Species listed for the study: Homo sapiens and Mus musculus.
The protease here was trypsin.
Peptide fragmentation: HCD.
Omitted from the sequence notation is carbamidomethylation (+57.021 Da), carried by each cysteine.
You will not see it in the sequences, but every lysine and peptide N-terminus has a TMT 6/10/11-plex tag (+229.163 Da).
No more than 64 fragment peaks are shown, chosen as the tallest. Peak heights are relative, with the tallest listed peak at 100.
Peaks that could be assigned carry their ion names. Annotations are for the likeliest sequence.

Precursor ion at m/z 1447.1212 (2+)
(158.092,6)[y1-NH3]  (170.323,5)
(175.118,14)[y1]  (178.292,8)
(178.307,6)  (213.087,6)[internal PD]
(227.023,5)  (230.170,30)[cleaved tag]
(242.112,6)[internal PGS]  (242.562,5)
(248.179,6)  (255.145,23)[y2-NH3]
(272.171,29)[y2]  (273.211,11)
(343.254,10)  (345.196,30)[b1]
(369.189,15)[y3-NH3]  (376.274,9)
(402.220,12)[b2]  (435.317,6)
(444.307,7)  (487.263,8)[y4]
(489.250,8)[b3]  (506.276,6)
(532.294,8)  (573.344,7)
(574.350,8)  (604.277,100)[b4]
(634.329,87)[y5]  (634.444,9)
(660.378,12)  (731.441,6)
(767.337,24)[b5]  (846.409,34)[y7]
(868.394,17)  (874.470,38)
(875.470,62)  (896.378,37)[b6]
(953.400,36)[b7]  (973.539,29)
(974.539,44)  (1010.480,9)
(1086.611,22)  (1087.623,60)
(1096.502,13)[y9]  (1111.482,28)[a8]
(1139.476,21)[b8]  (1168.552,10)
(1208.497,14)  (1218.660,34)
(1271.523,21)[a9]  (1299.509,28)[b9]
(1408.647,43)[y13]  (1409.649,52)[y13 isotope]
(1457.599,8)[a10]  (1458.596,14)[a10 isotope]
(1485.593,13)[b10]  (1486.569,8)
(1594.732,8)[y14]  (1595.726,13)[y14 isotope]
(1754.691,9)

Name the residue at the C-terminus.
Arginine (R).

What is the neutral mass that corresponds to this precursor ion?
Computed: 2892.228 Da. Method: (m/z − 1.00728) × 2.

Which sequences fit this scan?
DGSDYEGWCWPGSASYPDFTNPR (very strong, 99%)

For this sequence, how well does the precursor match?
The computed m/z is 1447.1217; the error is therefore -0.4 ppm.